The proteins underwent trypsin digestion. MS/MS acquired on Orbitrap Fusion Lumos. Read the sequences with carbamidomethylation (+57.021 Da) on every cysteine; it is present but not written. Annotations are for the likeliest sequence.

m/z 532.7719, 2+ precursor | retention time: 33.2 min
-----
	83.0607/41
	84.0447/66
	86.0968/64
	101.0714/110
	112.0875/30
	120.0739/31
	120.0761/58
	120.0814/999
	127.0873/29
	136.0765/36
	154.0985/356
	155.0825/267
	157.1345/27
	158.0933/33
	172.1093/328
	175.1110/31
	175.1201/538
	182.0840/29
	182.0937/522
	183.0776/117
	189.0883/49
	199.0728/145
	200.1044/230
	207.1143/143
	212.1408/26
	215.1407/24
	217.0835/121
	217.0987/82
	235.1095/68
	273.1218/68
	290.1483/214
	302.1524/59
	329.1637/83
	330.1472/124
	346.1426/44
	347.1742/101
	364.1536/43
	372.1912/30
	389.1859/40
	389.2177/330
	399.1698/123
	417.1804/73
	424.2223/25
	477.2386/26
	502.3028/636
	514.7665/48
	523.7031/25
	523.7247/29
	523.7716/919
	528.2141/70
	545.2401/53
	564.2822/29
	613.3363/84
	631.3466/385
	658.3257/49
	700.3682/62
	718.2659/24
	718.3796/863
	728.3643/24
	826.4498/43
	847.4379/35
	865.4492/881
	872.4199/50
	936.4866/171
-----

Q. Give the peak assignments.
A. y1 +R 175.1201, y2 +D 290.1483, y3 +V 389.2177, y4 +L 502.3028, y5 +E 631.3466, y6 +S 718.3796, y7 +F 865.4492, y8 +A 936.4866, b2 +QA 200.1044, b3 +F 347.1742, y1-NH3 158.0933, y2-NH3 273.1218, y3-NH3 372.1912, y5-H2O 613.3363, y6-H2O 700.3682, y7-H2O 847.4379, y7-H2O++ 424.2223, b2-H2O 182.0937, b2-NH3 183.0776, b3-H2O 329.1637, b3-NH3 330.1472, b4-NH3 417.1804, b5-H2O 545.2401, b6-H2O 658.3257, b8-H2O 872.4199, a1 101.0714, a2 172.1093, parent-H2O++ 523.7716, internal SE-CO 189.0883, internal SE-H2O 199.0728, internal FS-CO 207.1143, internal SE 217.0835, internal FS-H2O 217.0987, internal FS 235.1095, internal FSE-H2O 346.1426, internal FSE 364.1536, internal FSEL 477.2386, imm(E-H2O) 84.0447, imm(L/I) 86.0968, imm(R-NH3) 112.0875, imm(F) 120.0814

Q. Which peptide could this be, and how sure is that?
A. QAFSELVDR
P(correct): 99%